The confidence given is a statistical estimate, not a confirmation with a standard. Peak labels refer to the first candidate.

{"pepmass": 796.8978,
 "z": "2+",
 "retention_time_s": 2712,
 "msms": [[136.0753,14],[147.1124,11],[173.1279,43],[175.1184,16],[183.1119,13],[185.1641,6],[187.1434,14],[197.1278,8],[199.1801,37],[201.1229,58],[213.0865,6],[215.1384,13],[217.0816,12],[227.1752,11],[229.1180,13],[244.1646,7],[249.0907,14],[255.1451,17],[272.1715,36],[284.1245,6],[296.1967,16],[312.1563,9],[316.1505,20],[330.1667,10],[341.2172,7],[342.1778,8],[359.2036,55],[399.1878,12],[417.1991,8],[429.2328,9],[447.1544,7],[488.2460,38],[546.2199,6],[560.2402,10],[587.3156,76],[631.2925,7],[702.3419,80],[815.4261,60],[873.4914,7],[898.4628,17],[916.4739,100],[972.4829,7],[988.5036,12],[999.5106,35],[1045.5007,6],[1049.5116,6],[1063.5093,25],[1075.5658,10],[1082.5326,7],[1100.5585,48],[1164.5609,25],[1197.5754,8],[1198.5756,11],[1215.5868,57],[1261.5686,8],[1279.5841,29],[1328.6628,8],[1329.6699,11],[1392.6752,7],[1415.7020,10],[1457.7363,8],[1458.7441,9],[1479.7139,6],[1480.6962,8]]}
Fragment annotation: 916.4739 -> y8, 702.3419 -> y6, 587.3156 -> y5, 815.4261 -> y7, 201.1229 -> b2, 1215.5868 -> y11-CH4SO, 359.2036 -> y3, 1100.5585 -> y10-CH4SO, 173.1279 -> a2, 488.2460 -> y4, 272.1715 -> y2, 999.5106 -> y9-CH4SO, 1279.5841 -> y11, 1164.5609 -> y10, 1063.5093 -> y9, 316.1505 -> int SLN[Deamidated], 255.1451 -> y2-NH3, 898.4628 -> y8-H2O, 296.1967 -> b3-H2O, 175.1184 -> y1, 187.1434 -> int TL-CO, 249.0907 -> int TM[Oxidation], 229.1180 -> int LN[Deamidated], 215.1384 -> int TL, 183.1119 -> b2-H2O, 217.0816 -> int N[Deamidated]T, 1329.6699 -> y12-CH4SO iso1, 330.1667 -> int LN[Deamidated]T, 1415.7020 -> y13-CH4SO, 312.1563 -> int LN[Deamidated]T-H2O, 429.2328 -> b4, 1328.6628 -> y12-CH4SO, 342.1778 -> y3-NH3, 417.1991 -> int SLN[Deamidated]T, 197.1278 -> int TL-H2O, 1261.5686 -> y11-H2O, 631.2925 -> y11-H2O²⁺, 1392.6752 -> y12, 1045.5007 -> y9-H2O
Top hit: ISLN[Deamidated]TM[Oxidation]TLN[Deamidated]VESPR (99%)
Mods: deamidation on N4, oxidation on M6 and deamidation on N9; Precursor mass error: +3.0 ppm; Bonds covered: 12 of 13; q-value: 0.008; Order not shown by the fragments: I1-S2

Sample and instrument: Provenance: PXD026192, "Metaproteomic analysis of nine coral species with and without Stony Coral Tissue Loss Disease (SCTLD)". Sample conditions: organism: Pseudodiploria clivosa; material: coral nubbin (tissue with skeleton). Peptides were generated by digestion with trypsin. The peptides were measured on Orbitrap Fusion Lumos.